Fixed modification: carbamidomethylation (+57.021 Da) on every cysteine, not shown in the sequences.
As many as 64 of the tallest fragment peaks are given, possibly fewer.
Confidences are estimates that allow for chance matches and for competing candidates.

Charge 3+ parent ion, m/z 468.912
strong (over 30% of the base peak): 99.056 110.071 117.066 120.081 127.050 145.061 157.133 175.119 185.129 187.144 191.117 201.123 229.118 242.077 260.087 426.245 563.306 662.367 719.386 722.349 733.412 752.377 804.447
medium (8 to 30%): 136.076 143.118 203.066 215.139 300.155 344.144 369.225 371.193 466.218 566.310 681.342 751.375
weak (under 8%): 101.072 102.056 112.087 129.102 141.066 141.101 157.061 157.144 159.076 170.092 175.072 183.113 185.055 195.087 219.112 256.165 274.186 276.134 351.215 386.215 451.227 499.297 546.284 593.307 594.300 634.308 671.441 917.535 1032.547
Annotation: 110.071 = immonium H; 112.087 = immonium R-NH3; 117.066 = a2; 127.050 = b2-H2O; 145.061 = b2; 175.119 = y1; 242.077 = b3-H2O; 256.165 = int. LAA; 260.087 = b3; 300.155 = int. DLA; 344.144 = int. DLD; 351.215 = y3-H2O; 369.225 = y3; 371.193 = int. DLAA; 426.245 = y4; 546.284 = y5-NH3; 563.306 = y5; 662.367 = y6; 733.412 = y7; 804.447 = y8; 917.535 = y9
Candidate: GSDLDLAAVHGPPR, probability 99%
Modified residues: none
Elemental formula: C60H97N19O20
Intensity explained: 45%
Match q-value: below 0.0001
Measured neutral mass: 1403.714 Da
Stretches of unproven order: G1-S2, L4-D5

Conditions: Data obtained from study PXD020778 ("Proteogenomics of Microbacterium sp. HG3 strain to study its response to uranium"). This one is from Microbacterium sp. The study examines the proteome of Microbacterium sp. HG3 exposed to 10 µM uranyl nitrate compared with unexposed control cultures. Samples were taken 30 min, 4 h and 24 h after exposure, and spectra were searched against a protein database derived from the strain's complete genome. Conditions of this sample: strain: HG3. Cleavage enzyme: trypsin. Instrument | Q Exactive HF.